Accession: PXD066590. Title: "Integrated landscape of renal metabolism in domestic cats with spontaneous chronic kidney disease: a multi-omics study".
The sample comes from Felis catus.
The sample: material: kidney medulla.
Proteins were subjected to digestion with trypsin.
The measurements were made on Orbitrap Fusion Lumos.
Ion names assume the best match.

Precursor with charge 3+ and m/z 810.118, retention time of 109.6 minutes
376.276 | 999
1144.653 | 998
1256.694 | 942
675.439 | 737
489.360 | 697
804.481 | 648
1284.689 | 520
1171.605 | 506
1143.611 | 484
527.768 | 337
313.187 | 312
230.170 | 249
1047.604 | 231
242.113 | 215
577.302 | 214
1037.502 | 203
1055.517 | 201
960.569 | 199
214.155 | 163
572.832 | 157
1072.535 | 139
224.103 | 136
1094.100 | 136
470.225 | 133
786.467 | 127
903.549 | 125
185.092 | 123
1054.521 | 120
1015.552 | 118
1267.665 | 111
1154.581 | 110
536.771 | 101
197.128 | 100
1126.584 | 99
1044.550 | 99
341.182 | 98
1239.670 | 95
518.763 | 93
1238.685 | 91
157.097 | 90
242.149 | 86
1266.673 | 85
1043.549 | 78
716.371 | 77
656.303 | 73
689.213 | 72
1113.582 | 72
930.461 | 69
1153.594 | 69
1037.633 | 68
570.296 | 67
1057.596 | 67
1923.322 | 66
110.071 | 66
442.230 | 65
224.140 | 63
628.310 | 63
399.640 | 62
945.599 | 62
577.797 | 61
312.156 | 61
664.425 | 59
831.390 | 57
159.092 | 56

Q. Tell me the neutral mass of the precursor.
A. From (m/z − 1.00728) × 3 we get 2427.332 Da.

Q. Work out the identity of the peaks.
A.
y1 +K(tmt): 376.276
y2 +I: 489.360
y3 +W: 675.439
y4 +E: 804.481
y5 +V: 903.549
y6 +G: 960.569
y7 +S: 1047.604
y8 +P: 1144.653
y8²⁺: 572.832
y19²⁺: 1094.100
b2 +QL: 242.149
b7: 716.371
b11: 1072.535
b11²⁺: 536.771
b12 +V: 1171.605
b13 +I: 1284.689
y4-H2O: 786.467
b2-H2O: 224.140
b3-NH3: 312.156
b11-H2O: 1054.521
b11-NH3: 1055.517
b11-H2O²⁺: 527.768
b12-H2O: 1153.594
b12-NH3: 1154.581
b12-H2O²⁺: 577.302
b12-NH3²⁺: 577.797
b13-H2O: 1266.673
b13-NH3: 1267.665
a2: 214.155
a12: 1143.611
a13: 1256.694
int GV: 157.097
int PS: 185.092
int PSG-H2O: 224.103
int PSG: 242.113
int PSGV: 341.182
int PSGVE: 470.225
int PSGVEW: 656.303
imm. W: 159.092
cleaved tag: 230.170

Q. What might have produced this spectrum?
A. QLSSSGRPTASVIPSGVEWIK(tmt)
How sure: 99%

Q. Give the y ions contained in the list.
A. y1, y2, y3, y4, y5, y6, y7, y8 and y19.

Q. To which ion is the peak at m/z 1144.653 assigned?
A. The peak at m/z 1144.653 comes from y8, that is, the last 8 residues (PSGVEWIK), charge 1+.

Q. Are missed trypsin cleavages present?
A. No, none.

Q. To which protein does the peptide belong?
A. FAD/NAD(P)-binding domain-containing protein (CBLIF, A0ABI7X8H4), residues 172 to 192.